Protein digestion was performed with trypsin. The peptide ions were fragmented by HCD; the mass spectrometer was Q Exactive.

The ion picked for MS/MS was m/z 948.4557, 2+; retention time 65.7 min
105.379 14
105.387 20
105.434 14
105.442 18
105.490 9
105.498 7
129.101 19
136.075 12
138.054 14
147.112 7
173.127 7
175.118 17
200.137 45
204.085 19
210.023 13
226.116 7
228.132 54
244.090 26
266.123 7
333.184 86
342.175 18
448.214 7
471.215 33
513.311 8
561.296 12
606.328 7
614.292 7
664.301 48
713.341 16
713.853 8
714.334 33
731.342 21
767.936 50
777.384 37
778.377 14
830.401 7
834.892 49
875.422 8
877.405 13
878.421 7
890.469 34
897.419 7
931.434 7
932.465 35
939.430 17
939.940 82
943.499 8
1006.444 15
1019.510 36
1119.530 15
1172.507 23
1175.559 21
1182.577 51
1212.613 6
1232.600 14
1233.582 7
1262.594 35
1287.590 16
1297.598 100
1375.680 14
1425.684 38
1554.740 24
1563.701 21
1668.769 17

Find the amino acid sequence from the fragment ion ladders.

Precursor m/z = 948.4557, charge = 2+, neutral mass = 1894.897 Da.

For the y series, read from the C-terminus and start from water plus a proton (19.018):
y1 175.118: +156.100 = R
y3 333.184: +158.066 = a gap that may be A + S, or G + T (this step gives no order)
y4 448.214: +115.030 = D
y5 561.296: +113.082 = L/I
y6 664.301: +103.005 = C
y7 777.384: +113.083 = L/I
y8 890.469: +113.085 = L/I
y9 1019.510: +129.041 = E
y10 1182.577: +163.067 = Y
y11 1297.598: +115.021 = D
y12 1425.684: +128.086 = K
y13 1554.740: +129.056 = E
y14 1668.769: +114.029 = N
MH+ - last y ion: 227.14 = a gap that may be A + R, or L/I + N, or Q + V (this step gives no order)

b fragments, read from the N-terminus, starting with one proton (1.007):
b2 228.132: +227.125 = a gap that may be A + R, or L/I + N, or Q + V (this step gives no order)
b3 342.175: +114.043 = N
b4 471.215: +129.040 = E
b6 714.334: +243.119 = a gap that may be D + K, or G + W, or R + S (this step gives no order)
b7 877.405: +163.071 = Y
b8 1006.444: +129.039 = E
b9 1119.530: +113.086 = L/I
b10 1232.600: +113.070 = L/I
b? 1563.701: +331.101 = a gap of unknown composition
Whole peptide (MH+, less water) minus the last b ion: 314.19 = a gap that may be K + W (this step gives no order)

Putting the steps together: [227.125]NEKDYELLCLD[158.066]R. This is not a full sequence. Read L as L or I.

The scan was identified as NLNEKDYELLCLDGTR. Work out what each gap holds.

NL weighs 227.127, for the gap of 227.125.
GT weighs 158.069, for the gap of 158.066.
The peptide's calculated mass is 1894.909 Da.

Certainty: 99%
Fragment matches: 175.118 = y1, 333.184 = y3, 448.214 = y4, 561.296 = y5, 664.301 = y6, 777.384 = y7, 890.469 = y8, 1019.510 = y9, 1182.577 = y10, 1297.598 = y11, 1425.684 = y12, 713.341 = y12++, 1554.740 = y13, 1668.769 = y14, 834.892 = y14++, 228.132 = b2, 342.175 = b3, 471.215 = b4, 714.334 = b6, 877.405 = b7, 1006.444 = b8, 1119.530 = b9, 1232.600 = b10, 1563.701 = b13, 200.137 = a2, 939.940 = parent-NH3++, 244.090 = internal NE, 136.075 = imm. Y